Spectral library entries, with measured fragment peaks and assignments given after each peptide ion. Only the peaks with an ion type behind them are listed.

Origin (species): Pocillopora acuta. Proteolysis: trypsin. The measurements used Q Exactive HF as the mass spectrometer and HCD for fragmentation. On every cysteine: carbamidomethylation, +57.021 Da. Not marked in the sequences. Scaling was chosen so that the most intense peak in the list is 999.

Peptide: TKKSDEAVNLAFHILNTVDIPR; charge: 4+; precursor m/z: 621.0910
173.1281 / 91 int TV-CO,
175.1187 / 152 y1,
200.1390 / 131 int NL-CO,
201.1227 / 141 int TV,
228.1340 / 123 int NL,
230.1496 / 102 b2,
251.1497 / 99 int HI,
255.1455 / 125 y2-NH3,
272.1717 / 323 y2,
285.1324 / 108 int FH,
299.1705 / 108 int NLA,
356.1711 / 205 int AFH,
380.6949 / 138 b7²⁺,
385.2556 / 566 y3,
430.2328 / 74 b8²⁺,
469.2542 / 165 int LAFH,
487.2534 / 136 b9²⁺,
500.2825 / 999 y4,
560.3095 / 78 b5,
589.3366 / 244 y10²⁺,
599.3514 / 259 y5,
662.8720 / 96 y11²⁺,
689.3453 / 124 b6,
698.3942 / 201 y12²⁺,
700.4015 / 177 y6,
721.3766 / 126 b13²⁺,
742.3671 / 98 b7-H2O,
754.9286 / 113 y13²⁺,
760.3826 / 500 b7,
777.9156 / 98 b14²⁺,
797.4114 / 89 y7-NH3,
803.4449 / 109 y14-NH3²⁺,
811.9574 / 328 y14²⁺,
814.4417 / 333 y7,
859.4570 / 207 b8,
861.4803 / 83 y15²⁺,
891.4802 / 149 b16²⁺,
910.5016 / 94 y8-NH3,
927.5260 / 637 y8,
933.4996 / 81 b17-NH3²⁺,
973.4883 / 108 b9,
1040.6088 / 380 y9,
1177.6694 / 172 y10
Probability: 0.99